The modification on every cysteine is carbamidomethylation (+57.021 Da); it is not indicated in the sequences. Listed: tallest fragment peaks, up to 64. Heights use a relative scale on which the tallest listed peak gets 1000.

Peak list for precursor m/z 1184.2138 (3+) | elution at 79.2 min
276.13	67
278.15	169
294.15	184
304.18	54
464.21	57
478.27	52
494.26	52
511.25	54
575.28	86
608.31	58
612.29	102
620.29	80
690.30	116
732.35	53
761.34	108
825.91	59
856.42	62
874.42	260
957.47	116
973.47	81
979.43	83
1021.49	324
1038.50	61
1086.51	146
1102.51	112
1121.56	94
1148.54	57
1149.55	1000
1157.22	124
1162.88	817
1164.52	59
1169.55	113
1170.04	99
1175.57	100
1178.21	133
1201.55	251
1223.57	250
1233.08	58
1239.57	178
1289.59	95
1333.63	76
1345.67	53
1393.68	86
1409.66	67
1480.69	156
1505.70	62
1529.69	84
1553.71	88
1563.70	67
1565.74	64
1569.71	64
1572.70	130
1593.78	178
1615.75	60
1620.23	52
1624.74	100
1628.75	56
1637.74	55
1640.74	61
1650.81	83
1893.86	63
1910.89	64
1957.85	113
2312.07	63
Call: FRCPEALFQPSFLGMEACGIHETTYNSIM[Oxidation]K (fairly high)
Modifications: oxidation on M29; Calculated monoisotopic mass: 3549.6189 Da; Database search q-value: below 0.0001; Organism: Nasonia vitripennis; Measured neutral mass: 3549.620 Da
Matched peaks: 276.13 (internal FQ) | 294.15 (y2) | 304.18 (b2) | 464.21 (b3) | 494.26 (y4) | 511.25 (b8^2) | 575.28 (b9^2) | 608.31 (y5) | 620.29 (y10^2) | 690.30 (b5) | 732.35 (b12-NH3^2) | 761.34 (b6) | 825.91 (b14^2) | 856.42 (b7-H2O) | 874.42 (b7) | 973.47 (y8) | 979.43 (y17^2) | 1021.49 (b8) | 1038.50 (y9-CH4SO) | 1102.51 (y9) | 1121.56 (a9) | 1149.55 (b9) | 1162.88 (precursor-CH4SO^3) | 1175.57 (y10-CH4SO) | 1178.21 (precursor-H2O^3) | 1201.55 (y21^2) | 1239.57 (y10) | 1289.59 (b22^2) | 1333.63 (b11) | 1345.67 (y12-CH4SO) | 1409.66 (y12) | 1480.69 (b12) | 1505.70 (y13-CH4SO) | 1563.70 (b27-H2O^2) | 1569.71 (y13) | 1572.70 (b27^2) | 1593.78 (b13) | 1620.23 (b28-H2O^2) | 1640.74 (y14) | 1650.81 (b14) | 1893.86 (b16-NH3) | 1910.89 (b16) | 1957.85 (y17) | 2312.07 (b20)

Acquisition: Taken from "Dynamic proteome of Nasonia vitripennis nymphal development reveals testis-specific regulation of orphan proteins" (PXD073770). organism=Nasonia vitripennis. Cleaved with trypsin. The measurements were made on Q Exactive HF.